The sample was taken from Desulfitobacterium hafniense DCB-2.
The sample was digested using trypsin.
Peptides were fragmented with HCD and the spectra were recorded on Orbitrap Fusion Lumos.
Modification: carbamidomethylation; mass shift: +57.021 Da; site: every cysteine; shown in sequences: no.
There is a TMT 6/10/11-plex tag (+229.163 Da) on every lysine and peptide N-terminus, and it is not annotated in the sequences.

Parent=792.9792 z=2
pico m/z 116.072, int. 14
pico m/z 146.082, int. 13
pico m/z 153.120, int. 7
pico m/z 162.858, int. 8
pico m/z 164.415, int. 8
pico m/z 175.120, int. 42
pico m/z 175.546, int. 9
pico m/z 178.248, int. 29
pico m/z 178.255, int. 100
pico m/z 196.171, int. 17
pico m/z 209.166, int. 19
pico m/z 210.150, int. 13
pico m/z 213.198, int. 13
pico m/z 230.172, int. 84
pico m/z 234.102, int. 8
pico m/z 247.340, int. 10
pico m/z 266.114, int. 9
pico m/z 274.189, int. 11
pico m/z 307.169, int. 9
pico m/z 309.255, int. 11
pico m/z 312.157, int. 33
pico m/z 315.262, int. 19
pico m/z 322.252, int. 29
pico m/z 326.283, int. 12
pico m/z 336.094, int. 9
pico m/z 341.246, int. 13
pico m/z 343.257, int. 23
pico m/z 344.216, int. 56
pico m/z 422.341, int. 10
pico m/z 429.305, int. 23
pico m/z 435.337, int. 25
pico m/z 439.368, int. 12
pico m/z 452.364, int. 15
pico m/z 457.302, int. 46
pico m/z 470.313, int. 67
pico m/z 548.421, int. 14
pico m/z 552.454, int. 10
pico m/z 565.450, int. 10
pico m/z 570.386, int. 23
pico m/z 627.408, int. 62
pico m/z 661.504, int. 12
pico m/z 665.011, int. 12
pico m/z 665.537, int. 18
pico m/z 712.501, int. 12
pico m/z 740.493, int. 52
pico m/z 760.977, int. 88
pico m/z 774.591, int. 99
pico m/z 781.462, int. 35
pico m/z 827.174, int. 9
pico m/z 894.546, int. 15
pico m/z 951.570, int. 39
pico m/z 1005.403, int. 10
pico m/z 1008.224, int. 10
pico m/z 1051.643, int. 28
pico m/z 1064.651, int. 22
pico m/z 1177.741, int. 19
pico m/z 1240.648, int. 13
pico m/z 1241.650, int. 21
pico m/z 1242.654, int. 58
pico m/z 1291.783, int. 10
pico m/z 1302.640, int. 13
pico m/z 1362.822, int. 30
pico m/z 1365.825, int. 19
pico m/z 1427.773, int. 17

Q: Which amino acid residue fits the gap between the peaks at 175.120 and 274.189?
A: A gap of 99.069 fits valine (V), residue mass 99.068.

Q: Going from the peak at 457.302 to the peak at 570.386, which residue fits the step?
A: Between the peaks lies a gap of 113.084, matching leucine or isoleucine (L/I), for which the residue mass is 113.084.

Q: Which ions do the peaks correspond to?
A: {"175.120": "y1 +R", "274.189": "y2 +V", "344.216": "b1 +N", "457.302": "b2 +L", "570.386": "b3 +L", "627.408": "b4 +G", "740.493": "b5 +L", "1051.643": "b8 +PVD", "470.313": "y4-CH4SO", "781.462": "y7-CH4SO", "894.546": "y8-CH4SO", "951.570": "y9-CH4SO", "1064.651": "y10-CH4SO", "1177.741": "y11-CH4SO", "429.305": "a2", "712.501": "a5", "760.977": "prec-CH4SO++", "312.157": "int. PVD", "230.172": "tag ion"}

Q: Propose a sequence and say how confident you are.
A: NLLGLPVDIM(ox)VR
ID confidence: 0.99